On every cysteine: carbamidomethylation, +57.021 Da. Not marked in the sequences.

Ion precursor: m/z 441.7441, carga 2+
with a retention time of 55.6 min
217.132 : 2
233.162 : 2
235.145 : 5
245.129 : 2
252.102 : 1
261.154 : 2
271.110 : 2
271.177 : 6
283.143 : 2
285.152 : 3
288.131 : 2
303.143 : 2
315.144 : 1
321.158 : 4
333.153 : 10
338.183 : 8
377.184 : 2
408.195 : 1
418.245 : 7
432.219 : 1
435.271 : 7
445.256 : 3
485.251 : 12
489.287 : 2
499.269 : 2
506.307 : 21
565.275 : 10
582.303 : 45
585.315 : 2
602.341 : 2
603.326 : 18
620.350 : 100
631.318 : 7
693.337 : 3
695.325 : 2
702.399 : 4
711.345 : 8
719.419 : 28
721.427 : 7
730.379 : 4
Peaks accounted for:
y5 620.35
y6 719.42
y4 506.31
y5-NH3 603.33
internal NAF 333.15
y3-NH3 418.25
y3 435.27
y2-NH3 271.18
a2 235.15
y6-NH3 702.40
y4-NH3 489.29
b2-H2O 245.13
b3 377.18
Candidates:
- YVNAFLR	0.99
Formula: C42H63N11O10
Calculated mass: 881.4759 Da
Matched intensity: 60%
Species: Schizosaccharomyces pombe
Order not fixed by the main ion series: F5-R7

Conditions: Sample source (organism): Schizosaccharomyces pombe 927. Recorded for this sample: material: mitochondria; extract: anti-cMyc immunoprecipitate. Enzymatic digestion was performed using trypsin. The instrument used was timsTOF Pro.